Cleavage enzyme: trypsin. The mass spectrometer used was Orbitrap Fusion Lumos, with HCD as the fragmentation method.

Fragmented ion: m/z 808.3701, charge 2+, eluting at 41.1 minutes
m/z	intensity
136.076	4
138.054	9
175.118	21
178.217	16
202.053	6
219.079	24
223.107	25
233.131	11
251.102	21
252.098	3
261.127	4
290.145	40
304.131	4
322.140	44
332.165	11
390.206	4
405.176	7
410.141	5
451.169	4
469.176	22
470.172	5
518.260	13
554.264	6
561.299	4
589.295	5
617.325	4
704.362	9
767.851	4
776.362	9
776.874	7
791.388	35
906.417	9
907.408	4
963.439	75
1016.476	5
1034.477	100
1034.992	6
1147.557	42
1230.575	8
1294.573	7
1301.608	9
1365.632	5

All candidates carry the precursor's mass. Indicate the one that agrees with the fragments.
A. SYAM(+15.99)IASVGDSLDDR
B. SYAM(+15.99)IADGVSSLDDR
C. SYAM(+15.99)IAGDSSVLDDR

The answer is C.

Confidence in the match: 0.99
Peaks accounted for: 175.118 [y1], 290.145 [y2], 405.176 [y3], 518.260 [y4], 617.325 [y5], 704.362 [y6], 791.388 [y7], 906.417 [y8], 963.439 [y9], 1034.477 [y10], 1147.557 [y11], 1365.632 [y13], 251.102 [b2], 322.140 [b3], 469.176 [b4], 1016.476 [y10-H2O], 304.131 [b3-H2O], 451.169 [b4-H2O], 589.295 [b6-CH4SO], 223.107 [a2], 219.079 [internal AM(+15.99)], 233.131 [internal M(+15.99)I-CO], 261.127 [internal M(+15.99)I], 332.165 [internal AM(+15.99)I], 136.076 [imm. Y]